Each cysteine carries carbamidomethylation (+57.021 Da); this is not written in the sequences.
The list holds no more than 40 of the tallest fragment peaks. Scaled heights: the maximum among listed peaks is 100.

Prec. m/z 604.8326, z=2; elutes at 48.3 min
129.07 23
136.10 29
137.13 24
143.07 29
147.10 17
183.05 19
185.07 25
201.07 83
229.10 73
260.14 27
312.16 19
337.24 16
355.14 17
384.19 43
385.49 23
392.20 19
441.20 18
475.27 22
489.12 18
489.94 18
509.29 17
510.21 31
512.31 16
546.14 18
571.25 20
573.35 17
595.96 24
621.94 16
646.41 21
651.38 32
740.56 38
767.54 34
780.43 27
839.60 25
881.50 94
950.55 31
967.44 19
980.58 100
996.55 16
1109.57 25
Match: AAVQVLDDIEK[Label:13C(6)15N(2)] (confidence 85%)
Formula: C46[13C]6H89N11[15N]2O19
Bond coverage: 5 of 10
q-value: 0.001
Protein: Methylmalonyl-CoA mutase, mitochondrial (MMUT, P22033)
Protein positions: 731-741
Species: Homo sapiens
Measured neutral mass: 1207.651 Da
Order taken from the database: L6-D7, D8-K11
Explained peaks:
| m/z | ion |
|---|---|
| 740.56 | y6 |
| 950.55 | y8-NH3 |
| 143.07 | b2 |
| 839.60 | y7 |
| 595.96 | precursor-H2O(2+) |
| 967.44 | y8 |
| 512.31 | y4 |

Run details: Taxonomy: Homo sapiens. SILAC-labelled HEK293 Flp-In T-REx cells, siRNA knockdown for 72 h, equal lysate amounts mixed, urea lysis, reduction/alkylation, tryptic in-solution digestion; Vanquish Neo UHPLC coupled to Orbitrap Ascend Tribrid. Sample details: strain: HEK293 Flp-In T-REx; material: whole cell lysate; medium: SILAC DMEM high glucose with 10% dialyzed FBS; time: 72 h after siRNA transfection; silac mix: TRABD siRNA versus non-targeting siRNA. The enzyme used for digestion was trypsin. The spectra come from Orbitrap Ascend, and fragmentation was by HCD. Fragment m/z values are accurate only to about 0.5.